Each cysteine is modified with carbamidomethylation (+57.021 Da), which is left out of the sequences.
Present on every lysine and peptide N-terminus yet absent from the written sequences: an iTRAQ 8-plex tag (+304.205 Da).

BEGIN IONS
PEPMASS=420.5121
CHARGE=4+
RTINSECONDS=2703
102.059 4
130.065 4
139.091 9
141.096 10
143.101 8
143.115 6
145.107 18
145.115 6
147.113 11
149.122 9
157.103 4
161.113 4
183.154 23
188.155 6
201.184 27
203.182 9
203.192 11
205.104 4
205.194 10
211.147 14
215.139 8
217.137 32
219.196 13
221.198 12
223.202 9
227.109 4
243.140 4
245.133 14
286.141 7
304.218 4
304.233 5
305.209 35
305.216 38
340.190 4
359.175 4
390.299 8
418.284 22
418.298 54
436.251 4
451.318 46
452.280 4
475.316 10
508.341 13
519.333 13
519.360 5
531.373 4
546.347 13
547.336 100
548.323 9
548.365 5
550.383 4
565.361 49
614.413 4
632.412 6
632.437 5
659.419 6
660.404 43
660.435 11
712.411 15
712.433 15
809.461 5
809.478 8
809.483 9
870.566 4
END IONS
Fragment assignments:
ion	m/z
y1+ +K	451.32
y2+ +G	508.34
y3+ +G	565.36
y4+ +F	712.43
y5+ +P	809.48
b1+ +I	418.30
b2+ +E	547.34
b3+ +I	660.44
b5+ +PL	870.57
a1+	390.30
a3+	632.44
int(PFGG)	359.18
whole tag	305.22
Best match: IEIPLPFGGK
Confidence in the match: 0.99
Mods: only the fixed ones | Theoretical neutral mass: 1678.0279 Da | Mass error: -5.1 ppm | Share of listed intensity explained: 40% | Bond coverage: 8 of 9 | Source protein: Vitellogenin domain-containing protein (APOB, A0ABI7X5H2) | Precursor neutral mass: 1678.019 Da | Residues the ladder does not order: P4-L5

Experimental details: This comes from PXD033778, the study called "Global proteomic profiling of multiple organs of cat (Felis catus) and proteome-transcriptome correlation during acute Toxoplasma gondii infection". Species of origin: Felis catus. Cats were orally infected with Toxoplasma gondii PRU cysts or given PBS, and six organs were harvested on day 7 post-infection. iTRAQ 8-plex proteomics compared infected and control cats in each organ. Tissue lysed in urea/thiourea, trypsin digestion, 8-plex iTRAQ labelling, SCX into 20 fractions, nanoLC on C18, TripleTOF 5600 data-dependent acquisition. Recorded for this sample: time: 7 days post-infection. The protease used was trypsin. What were the spectra measured on? TripleTOF 5600.